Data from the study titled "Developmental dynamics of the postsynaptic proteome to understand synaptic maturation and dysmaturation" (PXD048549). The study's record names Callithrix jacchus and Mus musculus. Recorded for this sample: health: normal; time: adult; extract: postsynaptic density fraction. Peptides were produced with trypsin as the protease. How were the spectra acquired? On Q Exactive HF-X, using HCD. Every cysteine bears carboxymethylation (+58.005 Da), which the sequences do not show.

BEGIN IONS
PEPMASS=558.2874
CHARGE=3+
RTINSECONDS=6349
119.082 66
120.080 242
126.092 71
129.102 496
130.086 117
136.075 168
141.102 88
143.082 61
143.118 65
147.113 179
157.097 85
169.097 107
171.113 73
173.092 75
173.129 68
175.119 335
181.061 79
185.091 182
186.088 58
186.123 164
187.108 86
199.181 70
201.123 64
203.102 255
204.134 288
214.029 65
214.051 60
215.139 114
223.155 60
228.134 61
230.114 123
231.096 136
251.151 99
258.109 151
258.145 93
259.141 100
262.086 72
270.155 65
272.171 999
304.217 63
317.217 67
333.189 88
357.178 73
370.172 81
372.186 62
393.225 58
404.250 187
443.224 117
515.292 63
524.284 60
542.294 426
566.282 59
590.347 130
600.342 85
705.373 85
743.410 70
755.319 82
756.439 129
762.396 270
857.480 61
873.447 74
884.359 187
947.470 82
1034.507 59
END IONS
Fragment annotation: 147.113: y1 +K | 204.134: y2 +G | 317.217: y3 +I | 404.250: y4 +S | 590.347: y6 +SV | 705.373: y7 +D | 762.396: y8 +G | 947.470: y10 +GQ | 1034.507: y11 +S | 566.282: y12^2 +P | 186.123: b2 +GK | 372.186: b4 +AD | 443.224: b5 +A | 542.294: b6 +V | 129.102: y1-H2O | 130.086: y1-NH3 | 187.108: y2-NH3 | 169.097: b2-NH3 | 120.080: b3-H2O^2 | 524.284: b6-H2O | 258.109: internal ADA | 258.145: internal SIG | 357.178: internal ADAV | 370.172: internal PSGQ
Call: GKADAVPSGQGDSVSIGK [almost certain]
Molecular formula: C69H117N21O27
Bonds covered: 13 of 17
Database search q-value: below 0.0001
Taxon: Callithrix jacchus
Stretches of unproven order: G1-K2, A3-D4, G9-Q10, S13-V14